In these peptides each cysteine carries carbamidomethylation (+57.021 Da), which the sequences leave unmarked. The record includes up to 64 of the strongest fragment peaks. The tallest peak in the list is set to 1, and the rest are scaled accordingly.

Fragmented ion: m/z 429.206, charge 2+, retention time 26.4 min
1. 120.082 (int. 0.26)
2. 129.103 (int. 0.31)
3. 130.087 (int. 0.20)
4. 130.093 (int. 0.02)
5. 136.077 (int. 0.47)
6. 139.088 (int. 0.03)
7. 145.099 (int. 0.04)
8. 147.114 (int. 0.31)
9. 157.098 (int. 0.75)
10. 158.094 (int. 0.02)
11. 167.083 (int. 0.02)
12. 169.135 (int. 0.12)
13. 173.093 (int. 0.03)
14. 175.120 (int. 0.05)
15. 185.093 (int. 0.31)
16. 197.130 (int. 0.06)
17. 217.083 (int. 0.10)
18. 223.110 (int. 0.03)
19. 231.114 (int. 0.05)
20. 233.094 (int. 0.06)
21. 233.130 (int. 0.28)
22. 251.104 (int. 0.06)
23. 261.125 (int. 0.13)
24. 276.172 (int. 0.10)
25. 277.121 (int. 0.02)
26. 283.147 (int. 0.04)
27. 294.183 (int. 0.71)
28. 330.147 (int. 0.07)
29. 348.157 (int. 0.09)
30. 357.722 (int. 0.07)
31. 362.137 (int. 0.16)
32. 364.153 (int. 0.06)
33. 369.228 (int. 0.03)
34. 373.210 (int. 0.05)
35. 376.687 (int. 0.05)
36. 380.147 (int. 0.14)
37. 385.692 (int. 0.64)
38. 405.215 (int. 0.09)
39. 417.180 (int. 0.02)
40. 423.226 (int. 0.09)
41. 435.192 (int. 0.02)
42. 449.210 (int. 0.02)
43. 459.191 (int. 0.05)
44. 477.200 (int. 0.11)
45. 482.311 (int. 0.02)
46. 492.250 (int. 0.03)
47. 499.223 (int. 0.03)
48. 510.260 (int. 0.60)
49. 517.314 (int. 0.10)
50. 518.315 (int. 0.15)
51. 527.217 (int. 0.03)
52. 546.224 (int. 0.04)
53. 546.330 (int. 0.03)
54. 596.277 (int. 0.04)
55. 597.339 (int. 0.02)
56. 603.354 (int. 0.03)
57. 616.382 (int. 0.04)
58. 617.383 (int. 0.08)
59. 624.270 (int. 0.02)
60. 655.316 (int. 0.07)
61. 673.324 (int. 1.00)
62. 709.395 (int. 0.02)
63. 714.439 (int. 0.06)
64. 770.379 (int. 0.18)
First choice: SPYSEFK (secure)
Modified residues: none | Calculated monoisotopic mass: 856.3967 Da | Backbone bonds with an ion: 6 of 6 | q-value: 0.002 | Neutral mass: 856.397 Da
Annotation:
F immonium 120.082
y1-H2O 129.103
y1-NH3 130.087
Y immonium 136.077
y1 147.114
a2 157.098
b2-H2O 167.083
b2 185.093
SE internal 217.083
YS-CO internal 223.110
YS-H2O internal 233.094
PY-CO internal 233.130
YS internal 251.104
PY internal 261.125
y2-H2O 276.172
EF internal 277.121
y2 294.183
b3-H2O 330.147
b3 348.157
YSE-H2O internal 362.137
SEF internal 364.153
y6-H2O^2 376.687
YSE internal 380.147
y6^2 385.692
y3-H2O 405.215
b4-H2O 417.180
y3 423.226
b4 435.192
PYSE internal 477.200
y4-H2O 492.250
y4 510.260
YSEF internal 527.217
b5-H2O 546.224
PYSEF internal 624.270
y5-H2O 655.316
y5 673.324
y6 770.379

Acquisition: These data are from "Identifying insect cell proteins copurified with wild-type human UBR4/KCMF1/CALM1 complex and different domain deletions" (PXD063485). Sample: Trichoplusia ni. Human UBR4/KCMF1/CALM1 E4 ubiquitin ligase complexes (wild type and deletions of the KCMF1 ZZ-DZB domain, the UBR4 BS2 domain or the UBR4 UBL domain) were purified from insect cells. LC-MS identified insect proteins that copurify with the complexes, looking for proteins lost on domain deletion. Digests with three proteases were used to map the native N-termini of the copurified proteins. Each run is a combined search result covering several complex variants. The sample: strain: High Five cells; material: purified recombinant human UBR4/KCMF1/CALM1 complex with copurified insect proteins; extract: HisTrap affinity and size-exclusion purification. Digestion was done with trypsin. MS instrument: Orbitrap Exploris 480 | fragmentation: HCD.